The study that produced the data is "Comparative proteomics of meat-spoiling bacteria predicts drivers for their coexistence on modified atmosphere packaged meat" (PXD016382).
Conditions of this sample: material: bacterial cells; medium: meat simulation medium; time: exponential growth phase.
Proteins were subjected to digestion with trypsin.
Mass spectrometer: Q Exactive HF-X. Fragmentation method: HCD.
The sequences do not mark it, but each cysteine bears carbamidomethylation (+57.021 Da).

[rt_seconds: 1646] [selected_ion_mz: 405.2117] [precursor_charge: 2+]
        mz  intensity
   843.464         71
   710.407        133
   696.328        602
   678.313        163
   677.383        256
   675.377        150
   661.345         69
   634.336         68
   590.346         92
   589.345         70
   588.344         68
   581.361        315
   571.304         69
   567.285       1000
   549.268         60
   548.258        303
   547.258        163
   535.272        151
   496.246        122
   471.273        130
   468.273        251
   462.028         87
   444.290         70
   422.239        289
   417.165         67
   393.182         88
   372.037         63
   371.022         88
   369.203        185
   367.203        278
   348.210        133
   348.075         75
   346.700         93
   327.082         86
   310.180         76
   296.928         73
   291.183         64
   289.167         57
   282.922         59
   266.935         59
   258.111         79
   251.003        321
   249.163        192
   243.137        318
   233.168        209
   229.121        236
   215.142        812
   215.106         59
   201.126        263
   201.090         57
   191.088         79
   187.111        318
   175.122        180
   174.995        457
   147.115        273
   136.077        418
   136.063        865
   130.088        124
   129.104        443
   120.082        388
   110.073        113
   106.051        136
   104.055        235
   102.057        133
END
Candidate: LEAEGYK, probability 0.99
Modified residues: none
Calculated mass: 808.3967 Da
Share of listed intensity explained: 38%
Bonds covered: 6 of 6
Observed mass: 808.409 Da
Peak assignments: y5+ at 567.285; a2+ at 215.142; y6+ at 696.328; y1-H2O+ at 129.104; imm. Y at 136.077; b2+ at 243.137; y3+ at 367.203; y1+ at 147.115; y6-H2O+ at 678.313; imm. E at 102.057; y1-NH3+ at 130.088; y4+ at 496.246; internal AEG at 258.111; y2+ at 310.180; y5-H2O+ at 549.268